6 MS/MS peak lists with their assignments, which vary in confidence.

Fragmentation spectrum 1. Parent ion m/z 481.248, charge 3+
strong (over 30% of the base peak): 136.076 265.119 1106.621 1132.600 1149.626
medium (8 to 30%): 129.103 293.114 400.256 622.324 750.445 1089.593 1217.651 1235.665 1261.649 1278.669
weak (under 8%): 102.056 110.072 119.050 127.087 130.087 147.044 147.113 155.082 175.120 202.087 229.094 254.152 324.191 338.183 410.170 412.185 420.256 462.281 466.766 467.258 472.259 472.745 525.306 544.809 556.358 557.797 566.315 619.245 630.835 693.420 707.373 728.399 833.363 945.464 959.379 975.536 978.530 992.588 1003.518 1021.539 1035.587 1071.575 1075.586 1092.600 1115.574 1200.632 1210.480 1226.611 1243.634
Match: YEGGNK(carb)GHRPGVK
Confidence: 0.85
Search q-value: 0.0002
Annotation: immonium Y at 136.076, y11 at 1149.626, a2 at 265.119, y11-NH3 at 1132.600, y7 at 750.445, y12 at 1278.669, y12-NH3 at 1261.649, y4 at 400.256, b2 at 293.114, y1-H2O at 129.103, y6 at 693.420, y12-H2O^2+ at 630.835, y5 at 556.358, y1 at 147.113, y10 at 1092.600, y1-NH3 at 130.087, PG-CO internal at 127.087, immonium E at 102.056, immonium H at 110.072, y10-NH3 at 1075.586, GGN internal at 229.094, PGV internal at 254.152, y9 at 1035.587, PG internal at 155.082

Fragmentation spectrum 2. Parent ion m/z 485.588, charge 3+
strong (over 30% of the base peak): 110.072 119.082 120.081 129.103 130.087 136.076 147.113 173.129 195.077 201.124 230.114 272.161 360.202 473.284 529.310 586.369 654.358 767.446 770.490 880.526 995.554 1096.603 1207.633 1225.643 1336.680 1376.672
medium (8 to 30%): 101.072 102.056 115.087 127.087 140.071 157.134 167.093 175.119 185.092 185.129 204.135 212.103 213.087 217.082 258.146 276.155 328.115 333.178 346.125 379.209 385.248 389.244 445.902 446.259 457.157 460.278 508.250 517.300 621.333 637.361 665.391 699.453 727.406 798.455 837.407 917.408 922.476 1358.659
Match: TQETDLLH(cam)AIEK
Confidence: 0.70
Annotation: y5 at 654.358, y8 at 995.554, y1-H2O at 129.103, y9 at 1096.603, b2 at 230.114, y1 at 147.113, y6 at 767.446, y11-NH3 at 1336.680, y10-H2O at 1207.633, immonium H at 110.072, y7 at 880.526, y1-NH3 at 130.087, y10 at 1225.643, y2-H2O at 258.146, immonium Q at 101.072, immonium E at 102.056, y2 at 276.155, y4 at 460.278, b2-H2O at 212.103, b2-NH3 at 213.087, LH(cam)A internal at 379.209, ETD internal at 346.125, ETD-H2O internal at 328.115, H(cam)AIE internal at 508.250, y3 at 389.244

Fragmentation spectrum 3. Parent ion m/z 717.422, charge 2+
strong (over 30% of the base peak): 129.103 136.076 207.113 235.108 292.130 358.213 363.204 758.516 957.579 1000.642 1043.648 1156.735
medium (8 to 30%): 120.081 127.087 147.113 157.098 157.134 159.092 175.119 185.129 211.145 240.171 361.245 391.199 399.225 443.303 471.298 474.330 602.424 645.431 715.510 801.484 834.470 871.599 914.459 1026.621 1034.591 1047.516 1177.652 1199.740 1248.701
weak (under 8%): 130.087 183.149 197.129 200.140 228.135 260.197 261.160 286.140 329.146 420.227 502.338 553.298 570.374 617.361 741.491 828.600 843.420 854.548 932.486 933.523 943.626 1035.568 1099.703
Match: YAGVGDIIK(carb)ITIK
Confidence: 0.90
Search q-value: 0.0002
Taxon: Enterobacter cloacae
Annotation: b3 at 292.130, immonium Y at 136.076, a2 at 207.113, b2 at 235.108, y9 at 1043.648, a4 at 363.204, y1-H2O at 129.103, y6 at 758.516, y9-NH3 at 1026.621, y5 at 645.431, y3 at 361.245, y4 at 474.330, y1 at 147.113, y11 at 1199.740, y7 at 871.599, GV internal at 157.098, b4 at 391.199, GDII internal at 399.225, GVGD internal at 329.146, y1-NH3 at 130.087, y6-NH3 at 741.491, GDI internal at 286.140, y2 at 260.197, AGV internal at 228.135

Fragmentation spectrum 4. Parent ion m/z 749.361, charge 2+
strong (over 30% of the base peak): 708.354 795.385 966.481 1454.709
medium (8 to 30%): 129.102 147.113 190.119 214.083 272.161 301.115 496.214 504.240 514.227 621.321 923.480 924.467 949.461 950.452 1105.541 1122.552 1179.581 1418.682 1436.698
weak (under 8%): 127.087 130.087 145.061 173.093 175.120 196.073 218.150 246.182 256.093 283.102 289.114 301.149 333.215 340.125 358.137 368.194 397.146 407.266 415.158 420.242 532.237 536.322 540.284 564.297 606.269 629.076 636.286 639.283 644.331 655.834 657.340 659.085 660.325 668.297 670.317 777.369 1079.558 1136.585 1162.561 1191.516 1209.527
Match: GSSSGGVK(carb)SSGGSSSVK
Confidence: 0.90
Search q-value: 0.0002
Taxon: Homo sapiens
Annotation: y9 at 795.385, y10 at 966.481, y8 at 708.354, y10-NH3 at 949.461, y7 at 621.321, y1-H2O at 129.102, y1 at 147.113, b7-H2O at 514.227, b3-H2O at 214.083, y12-NH3 at 1105.541, b4-H2O at 301.115, y13 at 1179.581, a7 at 504.240, b2 at 145.061, y13-NH3 at 1162.561, b5-H2O at 358.137, y1-NH3 at 130.087, b6-H2O at 415.158, y6 at 564.297, b7 at 532.237, y9-H2O at 777.369, y4 at 420.242, y3 at 333.215, y2 at 246.182, SGGV internal at 301.149, SSGG internal at 289.114

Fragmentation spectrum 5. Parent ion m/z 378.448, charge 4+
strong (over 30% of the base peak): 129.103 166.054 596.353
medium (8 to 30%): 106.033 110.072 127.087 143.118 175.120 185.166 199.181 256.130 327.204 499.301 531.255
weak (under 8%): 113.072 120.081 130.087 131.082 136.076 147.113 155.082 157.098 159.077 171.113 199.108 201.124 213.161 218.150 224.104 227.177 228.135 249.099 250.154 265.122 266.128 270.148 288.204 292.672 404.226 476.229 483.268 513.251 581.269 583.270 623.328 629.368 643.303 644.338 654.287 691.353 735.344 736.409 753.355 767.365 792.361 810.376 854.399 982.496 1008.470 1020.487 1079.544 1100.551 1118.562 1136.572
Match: no reliable match

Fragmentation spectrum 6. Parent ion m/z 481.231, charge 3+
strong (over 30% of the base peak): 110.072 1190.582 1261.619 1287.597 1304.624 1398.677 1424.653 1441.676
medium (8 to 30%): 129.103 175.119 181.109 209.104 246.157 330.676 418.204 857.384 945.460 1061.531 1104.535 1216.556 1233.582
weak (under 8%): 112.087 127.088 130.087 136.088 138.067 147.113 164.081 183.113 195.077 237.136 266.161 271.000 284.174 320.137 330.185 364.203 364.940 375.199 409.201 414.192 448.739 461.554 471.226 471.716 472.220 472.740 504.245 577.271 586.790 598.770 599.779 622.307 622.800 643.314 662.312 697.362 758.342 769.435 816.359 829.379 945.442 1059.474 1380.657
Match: HAESK(carb)ADREEAR
Confidence: 0.50
Annotation: immonium H at 110.072, prec at 1441.676, y11 at 1304.624, y11-NH3 at 1287.597, b2 at 209.104, y2 at 246.157, y10 at 1233.582, y1 at 175.119, a2 at 181.109, y9 at 1104.535, y5^2+ at 330.676, y10-NH3 at 1216.556, ADRE internal at 472.220, b3-H2O at 320.137, immonium R-NH3 at 112.087, y7-NH3 at 829.379, y6-NH3 at 758.342, b10^2+ at 598.770, y4 at 504.245, y5-NH3 at 643.314, y3 at 375.199

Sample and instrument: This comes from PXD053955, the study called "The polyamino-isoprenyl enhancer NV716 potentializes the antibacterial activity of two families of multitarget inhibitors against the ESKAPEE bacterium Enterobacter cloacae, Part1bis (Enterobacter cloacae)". The sample derives from Enterobacter cloacae. The proteins were cleaved with trypsin. MS/MS acquired on Q Exactive Plus. The software merged each recognised isotope cluster into one peak at charge 1.